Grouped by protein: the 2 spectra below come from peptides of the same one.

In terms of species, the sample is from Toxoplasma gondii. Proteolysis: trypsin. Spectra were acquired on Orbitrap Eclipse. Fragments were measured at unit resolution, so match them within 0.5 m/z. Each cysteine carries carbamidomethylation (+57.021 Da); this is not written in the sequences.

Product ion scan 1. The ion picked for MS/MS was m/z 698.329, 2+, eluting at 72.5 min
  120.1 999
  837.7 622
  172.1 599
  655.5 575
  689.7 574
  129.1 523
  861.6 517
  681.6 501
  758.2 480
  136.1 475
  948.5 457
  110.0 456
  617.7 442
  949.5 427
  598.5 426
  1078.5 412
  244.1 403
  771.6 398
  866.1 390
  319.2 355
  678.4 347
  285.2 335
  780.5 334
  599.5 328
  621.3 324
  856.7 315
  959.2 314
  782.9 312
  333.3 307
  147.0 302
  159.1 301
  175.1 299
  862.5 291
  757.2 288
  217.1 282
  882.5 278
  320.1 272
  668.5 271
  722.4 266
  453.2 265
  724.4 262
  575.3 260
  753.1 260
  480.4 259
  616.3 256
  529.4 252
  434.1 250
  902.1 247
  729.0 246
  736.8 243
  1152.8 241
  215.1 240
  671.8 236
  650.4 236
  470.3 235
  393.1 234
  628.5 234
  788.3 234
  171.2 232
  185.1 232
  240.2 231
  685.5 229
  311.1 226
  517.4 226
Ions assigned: y1 (147.0); y2 (333.3); y3 (480.4); y6 (861.6); y7 (948.5); b2 (172.1); b3 (319.2); y1-H2O (129.1); parent-H2O++ (689.7); imm(H) (110.0); imm(F) (120.1); imm(W) (159.1); y6 isotope (862.5)
Peptide: GNFESPFHFWK (very strong)

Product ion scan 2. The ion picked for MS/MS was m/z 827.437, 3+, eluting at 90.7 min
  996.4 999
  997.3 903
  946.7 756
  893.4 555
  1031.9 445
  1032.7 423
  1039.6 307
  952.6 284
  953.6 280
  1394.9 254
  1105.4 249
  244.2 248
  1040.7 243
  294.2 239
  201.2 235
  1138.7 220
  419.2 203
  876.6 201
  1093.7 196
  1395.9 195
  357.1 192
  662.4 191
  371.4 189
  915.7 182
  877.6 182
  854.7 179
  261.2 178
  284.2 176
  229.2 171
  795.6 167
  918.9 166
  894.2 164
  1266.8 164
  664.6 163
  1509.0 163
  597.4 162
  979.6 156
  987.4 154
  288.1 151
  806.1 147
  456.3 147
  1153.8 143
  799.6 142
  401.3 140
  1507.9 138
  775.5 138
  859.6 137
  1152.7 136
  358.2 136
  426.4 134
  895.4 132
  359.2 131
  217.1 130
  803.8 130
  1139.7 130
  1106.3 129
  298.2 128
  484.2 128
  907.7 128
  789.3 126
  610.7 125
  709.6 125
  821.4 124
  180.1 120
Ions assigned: y2 (294.2); y5 (662.4); y6 (775.5); y7 (876.6); y8 (1039.6); y9 (1152.7); y10 (1266.8); y11 (1394.9); y12 (1507.9); y14++ (854.7); y17++ (996.4); y18++ (1031.9); y19++ (1105.4); b4 (419.2); b4-H2O (401.3); a3 (244.2); y17+++ or b13++ (664.6); parent-H2O+++ (821.4); y8 isotope (1040.7); y11 isotope (1395.9)
Peptide: ASIM[+15.9949]APADSLIQNIYTIRPDFK (very strong)

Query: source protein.
phosphatidylserine decarboxylase (TGME49_269920, S8F4I9).

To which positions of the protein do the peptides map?
ASIMAPADSLIQNIYTIRPDFK (493-514), GNFESPFHFWK (732-742).

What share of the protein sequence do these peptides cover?
Covered residues: 33/968 (3%).